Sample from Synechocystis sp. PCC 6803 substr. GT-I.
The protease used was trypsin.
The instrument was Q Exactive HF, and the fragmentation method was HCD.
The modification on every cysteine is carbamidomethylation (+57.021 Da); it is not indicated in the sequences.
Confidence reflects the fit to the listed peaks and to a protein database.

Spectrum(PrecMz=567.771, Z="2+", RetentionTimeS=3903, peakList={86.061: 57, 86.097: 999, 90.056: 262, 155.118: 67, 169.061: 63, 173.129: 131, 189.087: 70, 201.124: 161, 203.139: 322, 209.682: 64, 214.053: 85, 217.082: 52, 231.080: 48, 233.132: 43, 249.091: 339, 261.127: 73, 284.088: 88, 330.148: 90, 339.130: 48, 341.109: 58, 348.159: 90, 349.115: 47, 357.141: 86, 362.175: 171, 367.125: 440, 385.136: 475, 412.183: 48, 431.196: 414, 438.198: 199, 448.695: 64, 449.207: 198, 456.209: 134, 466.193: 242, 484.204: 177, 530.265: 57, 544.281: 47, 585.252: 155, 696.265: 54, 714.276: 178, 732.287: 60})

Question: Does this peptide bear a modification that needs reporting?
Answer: Yes. On the peptide: cyclisation to pyroglutamate on the N-terminus and oxidation on M7.

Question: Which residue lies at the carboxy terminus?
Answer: Residue: alanine (A).

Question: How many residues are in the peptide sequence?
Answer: It contains 11 residues.

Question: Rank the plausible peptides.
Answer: (-17.03)-QGDTVTM(+15.99)ISLA
Match confidence: very high
Lower-ranked matches: none in contention

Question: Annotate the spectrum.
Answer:
y1	90.06
y2	203.14
b2	169.06
b3	284.09
b4	385.14
b5	484.20
b6	585.25
b7	732.29
b4-H2O	367.13
b5-H2O	466.19
b7-H2O	714.28
a4	357.14
a5	456.21
internal-TV-CO	173.13
internal-DT-CO	189.09
internal-TV	201.12
internal-DT	217.08
internal-TM(+15.99)-H2O	231.08
internal-M(+15.99)I-CO	233.13
internal-TM(+15.99)	249.09
internal-M(+15.99)I	261.13
internal-VTM(+15.99)-H2O	330.15
internal-VTM(+15.99)	348.16
internal-TM(+15.99)I	362.18
internal-TVTM(+15.99)	449.21
imm L/I	86.10

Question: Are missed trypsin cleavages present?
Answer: None.

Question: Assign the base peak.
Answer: m/z 86.097 corresponds to imm L/I, i.e. the immonium ion of leucine or isoleucine.

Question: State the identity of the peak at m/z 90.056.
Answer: mz=90.056; ion=y1; description=the last residue (A), charge 1+

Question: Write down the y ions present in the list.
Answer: y1 and y2.